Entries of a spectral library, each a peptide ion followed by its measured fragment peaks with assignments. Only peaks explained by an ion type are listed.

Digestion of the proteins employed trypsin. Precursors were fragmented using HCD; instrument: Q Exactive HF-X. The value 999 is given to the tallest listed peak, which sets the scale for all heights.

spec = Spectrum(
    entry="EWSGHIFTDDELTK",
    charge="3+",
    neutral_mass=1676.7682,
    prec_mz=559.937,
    mz=[120.082, 129.104, 147.115, 248.163, 282.123, 298.122, 395.208, 579.236, 681.838, 692.323, 720.346, 968.469, 1081.552],
    rel=[999, 338, 262, 284, 507, 380, 262, 292, 443, 241, 488, 513, 251],
    ion=["imm. F", "y1-H2O+", "y1+", "y2+", "int SGH", "b2-H2O+", "int SGHI", "b5-H2O+", "y12++", "b6-H2O+", "y6+", "y8+", "y9+"]
)
Est. probability: 99%

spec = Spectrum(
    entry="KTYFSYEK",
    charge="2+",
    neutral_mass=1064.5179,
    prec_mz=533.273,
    mz=[102.057, 120.083, 129.104, 130.088, 136.078, 147.115, 258.148, 524.761, 526.257, 673.328, 836.392, 937.443],
    rel=[89, 136, 999, 191, 189, 292, 103, 149, 174, 207, 346, 437],
    ion=["imm. E", "imm. F", "y1-H2O+", "y1-NH3+", "imm. Y", "y1+", "y2-H2O+", "precursor-NH3++", "y4+", "y5+", "y6+", "y7+"]
)
Est. probability: 99%